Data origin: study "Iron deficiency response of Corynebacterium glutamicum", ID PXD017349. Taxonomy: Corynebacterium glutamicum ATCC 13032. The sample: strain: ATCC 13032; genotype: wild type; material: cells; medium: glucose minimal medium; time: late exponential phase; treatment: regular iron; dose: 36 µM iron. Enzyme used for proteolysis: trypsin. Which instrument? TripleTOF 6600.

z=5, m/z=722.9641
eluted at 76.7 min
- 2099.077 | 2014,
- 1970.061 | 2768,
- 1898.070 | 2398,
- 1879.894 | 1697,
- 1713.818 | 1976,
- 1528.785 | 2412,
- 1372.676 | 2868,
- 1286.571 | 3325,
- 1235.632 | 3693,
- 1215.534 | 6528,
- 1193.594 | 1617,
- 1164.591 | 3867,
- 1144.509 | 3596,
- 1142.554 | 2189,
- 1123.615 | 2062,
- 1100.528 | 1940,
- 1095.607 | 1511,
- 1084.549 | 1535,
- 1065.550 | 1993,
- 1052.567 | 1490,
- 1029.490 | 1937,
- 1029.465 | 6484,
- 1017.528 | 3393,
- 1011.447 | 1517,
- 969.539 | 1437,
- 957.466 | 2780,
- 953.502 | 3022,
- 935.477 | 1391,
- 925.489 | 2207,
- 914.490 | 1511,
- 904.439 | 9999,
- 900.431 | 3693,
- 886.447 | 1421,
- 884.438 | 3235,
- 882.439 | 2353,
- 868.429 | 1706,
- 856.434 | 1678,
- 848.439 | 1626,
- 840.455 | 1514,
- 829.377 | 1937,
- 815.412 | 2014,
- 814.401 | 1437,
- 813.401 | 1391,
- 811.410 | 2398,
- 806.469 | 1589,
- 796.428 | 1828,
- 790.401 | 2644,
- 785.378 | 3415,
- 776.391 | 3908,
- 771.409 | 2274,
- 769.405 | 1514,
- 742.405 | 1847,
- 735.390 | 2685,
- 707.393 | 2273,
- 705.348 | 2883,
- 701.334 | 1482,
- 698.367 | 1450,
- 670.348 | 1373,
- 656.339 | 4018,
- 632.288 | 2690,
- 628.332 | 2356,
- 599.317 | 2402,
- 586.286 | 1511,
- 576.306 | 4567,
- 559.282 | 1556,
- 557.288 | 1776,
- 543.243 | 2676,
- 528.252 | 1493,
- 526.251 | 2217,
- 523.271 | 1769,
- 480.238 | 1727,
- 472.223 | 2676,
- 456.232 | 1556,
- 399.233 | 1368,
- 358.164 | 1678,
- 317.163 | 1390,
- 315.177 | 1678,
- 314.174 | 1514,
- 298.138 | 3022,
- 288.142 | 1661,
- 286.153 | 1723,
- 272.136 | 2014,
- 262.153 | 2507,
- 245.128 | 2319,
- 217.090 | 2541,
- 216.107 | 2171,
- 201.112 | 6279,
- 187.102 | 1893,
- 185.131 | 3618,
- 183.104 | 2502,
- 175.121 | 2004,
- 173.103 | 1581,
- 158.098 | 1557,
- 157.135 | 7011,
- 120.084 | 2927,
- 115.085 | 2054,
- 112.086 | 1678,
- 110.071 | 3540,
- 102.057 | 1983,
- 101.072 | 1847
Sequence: LAADERLPMSEADLEAALADRHAFIGAAESQVSR
Confidence in the match: 98%
Modified residues: none | Elemental formula: C153H248N46O53S | Error: -0.1 ppm | Intensity explained: 33% | Cleavages seen: 17 of 33 | Organism: Corynebacterium glutamicum | Observed mass: 3609.784 Da | Stretches of unproven order: L1-A2, A3-R6, P8-S10, E11-L14, E15-A17, L18-D20, G26-A27, S30-V32
Identified fragments: 101.072 is immonium Q, 110.071 is immonium H, 112.086 is immonium R-NH3, 157.135 is a2, 175.121 is y1, 185.131 is b2, 245.128 is y2-NH3, 262.153 is y2, 399.233 is int. ERL, 559.282 is y5-NH3, 576.306 is y5, 656.339 is b6, 705.348 is y6, 769.405 is b7, 776.391 is y7, 813.401 is y15-H2O++, 886.447 is y9-H2O, 904.439 is y9, 914.490 is y17++, 1017.528 is y10, 1084.549 is b10, 1164.591 is y11, 1235.632 is y12, 1372.676 is y13, 1528.785 is y14, 1713.818 is y32++, 1879.894 is b18-NH3, 2099.077 is y20